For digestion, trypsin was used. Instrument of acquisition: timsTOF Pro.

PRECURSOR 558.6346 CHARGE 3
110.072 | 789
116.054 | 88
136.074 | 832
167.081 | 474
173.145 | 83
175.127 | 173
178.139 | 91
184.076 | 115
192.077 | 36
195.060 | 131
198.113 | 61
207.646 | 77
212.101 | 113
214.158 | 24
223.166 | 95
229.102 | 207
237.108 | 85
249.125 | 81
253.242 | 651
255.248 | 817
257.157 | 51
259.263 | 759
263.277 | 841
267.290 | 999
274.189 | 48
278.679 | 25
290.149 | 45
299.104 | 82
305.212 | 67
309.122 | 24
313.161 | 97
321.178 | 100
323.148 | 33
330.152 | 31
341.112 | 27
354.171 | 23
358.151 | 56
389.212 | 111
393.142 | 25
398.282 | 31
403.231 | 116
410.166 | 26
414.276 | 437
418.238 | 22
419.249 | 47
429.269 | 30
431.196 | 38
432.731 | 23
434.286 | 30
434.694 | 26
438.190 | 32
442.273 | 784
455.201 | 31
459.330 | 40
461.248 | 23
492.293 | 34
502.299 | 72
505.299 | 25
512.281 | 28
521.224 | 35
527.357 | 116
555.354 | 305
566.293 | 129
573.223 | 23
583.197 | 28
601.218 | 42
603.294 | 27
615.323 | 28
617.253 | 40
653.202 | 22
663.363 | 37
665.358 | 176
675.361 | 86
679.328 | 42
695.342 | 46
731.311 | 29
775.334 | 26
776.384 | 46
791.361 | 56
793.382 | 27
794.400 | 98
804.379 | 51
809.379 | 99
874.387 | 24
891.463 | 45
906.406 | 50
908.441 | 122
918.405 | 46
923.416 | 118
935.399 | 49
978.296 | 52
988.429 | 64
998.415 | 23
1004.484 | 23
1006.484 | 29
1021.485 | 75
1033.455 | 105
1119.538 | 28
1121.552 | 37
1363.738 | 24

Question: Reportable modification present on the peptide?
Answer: Yes, it has a TMTpro tag on the N-terminus.

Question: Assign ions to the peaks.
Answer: 110.072 imm. H; 136.074 imm. Y; 257.157 y(2)-NH3; 274.189 y(2); 305.212 tag ion; 389.212 y(3); 414.276 a(1); 442.273 b(1); 502.299 y(4); 521.224 internal EYID; 527.357 a(2); 555.354 b(2); 665.358 y(5); 776.384 y(6)-H2O; 794.400 y(6); 908.441 y(7); 1119.538 y(9)

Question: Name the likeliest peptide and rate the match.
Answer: [TMTpro]-HLPNNEYIDRV - high

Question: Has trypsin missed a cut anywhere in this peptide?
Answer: Uncut after R10; total 1.

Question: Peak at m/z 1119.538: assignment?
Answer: The peak at m/z 1119.538 comes from y(9), that is, the last 9 residues (PNNEYIDRV), charge 1+.

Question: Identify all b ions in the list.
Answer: b1 and b2.